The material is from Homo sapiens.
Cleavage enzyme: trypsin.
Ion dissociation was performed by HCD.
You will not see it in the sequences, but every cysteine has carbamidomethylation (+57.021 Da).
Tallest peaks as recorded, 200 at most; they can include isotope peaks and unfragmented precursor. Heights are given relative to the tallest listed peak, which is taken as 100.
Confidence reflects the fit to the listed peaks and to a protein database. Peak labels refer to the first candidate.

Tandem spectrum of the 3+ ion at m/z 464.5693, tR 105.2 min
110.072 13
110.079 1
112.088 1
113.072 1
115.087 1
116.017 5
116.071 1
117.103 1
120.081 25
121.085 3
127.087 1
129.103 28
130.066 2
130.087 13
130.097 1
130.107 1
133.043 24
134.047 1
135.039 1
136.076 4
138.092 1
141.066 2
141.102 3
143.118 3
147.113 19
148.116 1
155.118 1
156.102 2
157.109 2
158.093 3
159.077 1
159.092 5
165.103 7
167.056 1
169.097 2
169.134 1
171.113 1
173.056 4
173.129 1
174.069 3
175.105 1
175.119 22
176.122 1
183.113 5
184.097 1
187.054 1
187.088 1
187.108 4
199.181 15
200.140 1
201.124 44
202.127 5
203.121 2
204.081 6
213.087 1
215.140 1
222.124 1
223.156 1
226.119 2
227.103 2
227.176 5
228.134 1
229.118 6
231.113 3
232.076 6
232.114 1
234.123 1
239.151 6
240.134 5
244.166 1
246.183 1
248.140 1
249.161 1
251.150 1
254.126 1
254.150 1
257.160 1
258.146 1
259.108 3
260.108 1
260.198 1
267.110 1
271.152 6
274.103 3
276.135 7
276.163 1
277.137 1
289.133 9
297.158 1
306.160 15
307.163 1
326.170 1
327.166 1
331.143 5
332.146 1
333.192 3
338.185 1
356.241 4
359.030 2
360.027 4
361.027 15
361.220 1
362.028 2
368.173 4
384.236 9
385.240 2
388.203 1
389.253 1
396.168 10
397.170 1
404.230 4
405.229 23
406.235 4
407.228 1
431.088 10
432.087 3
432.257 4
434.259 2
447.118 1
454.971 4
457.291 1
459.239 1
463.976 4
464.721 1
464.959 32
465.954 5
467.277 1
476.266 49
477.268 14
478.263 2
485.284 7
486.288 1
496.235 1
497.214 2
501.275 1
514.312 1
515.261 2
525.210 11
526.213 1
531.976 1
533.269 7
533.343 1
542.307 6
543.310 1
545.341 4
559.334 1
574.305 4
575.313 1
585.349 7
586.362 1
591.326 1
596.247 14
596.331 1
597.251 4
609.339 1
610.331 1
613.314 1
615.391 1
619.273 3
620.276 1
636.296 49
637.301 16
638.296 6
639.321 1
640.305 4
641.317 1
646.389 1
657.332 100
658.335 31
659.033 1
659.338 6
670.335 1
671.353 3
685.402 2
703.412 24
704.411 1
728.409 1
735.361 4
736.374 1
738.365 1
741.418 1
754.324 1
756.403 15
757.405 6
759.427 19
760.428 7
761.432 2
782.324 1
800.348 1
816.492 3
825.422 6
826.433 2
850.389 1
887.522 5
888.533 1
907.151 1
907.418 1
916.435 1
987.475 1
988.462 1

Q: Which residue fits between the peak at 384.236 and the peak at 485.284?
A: A residue mass of 101.048, that of threonine (T), matches the observed gap of 101.048.

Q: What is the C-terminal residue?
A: Arginine (R)

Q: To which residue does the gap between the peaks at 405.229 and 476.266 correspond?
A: The residue mass of alanine (A) is 71.037, which matches the gap of 71.037.

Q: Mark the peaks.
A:
m/z 175.119: y1
m/z 306.160: y2
m/z 405.229: y3
m/z 476.266: y4
m/z 636.296: y5
m/z 735.361: y6
m/z 850.389: y7
m/z 907.418: y8
m/z 271.152: b2
m/z 384.236: b3
m/z 485.284: b4
m/z 542.307: b5
m/z 657.332: b6
m/z 756.403: b7
m/z 916.435: b8
m/z 987.475: b9
m/z 157.109: y1-H2O
m/z 158.093: y1-NH3
m/z 289.133: y2-NH3
m/z 388.203: y3-NH3
m/z 459.239: y4-NH3
m/z 619.273: y5-NH3
m/z 254.126: b2-NH3
m/z 467.277: b4-H2O
m/z 639.321: b6-H2O
m/z 640.305: b6-NH3
m/z 356.241: a3
m/z 457.291: a4
m/z 514.312: a5
m/z 728.409: a7
m/z 141.066: internal-TG-H2O
m/z 143.118: internal-AV-CO
m/z 159.077: internal-TG
m/z 171.113: internal-AV
m/z 173.056: internal-GD
m/z 200.140: internal-NL-CO
m/z 204.081: internal-CA-CO
m/z 215.140: internal-LT
m/z 228.134: internal-NL
m/z 232.076: internal-CA
m/z 232.114: internal-VC-CO
m/z 260.108: internal-VC
m/z 274.103: internal-TGD
m/z 331.143: internal-VCA
m/z 112.088: imm(R-NH3)
m/z 133.043: imm(C(cam))
m/z 134.047: imm(C(cam)) 13C
m/z 176.122: y1 13C
m/z 307.163: y2 13C
m/z 332.146: internal-VCA 13C
m/z 385.240: b3 13C
m/z 406.235: y3 13C
m/z 477.268: y4 13C
m/z 486.288: b4 13C
m/z 543.310: b5 13C
m/z 620.276: y5-NH3 13C
m/z 637.301: y5 13C
m/z 658.335: b6 13C
m/z 659.338: b6 13C2
m/z 757.405: b7 13C

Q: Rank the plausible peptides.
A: {"RNLTGDVCAVMR": 0.99}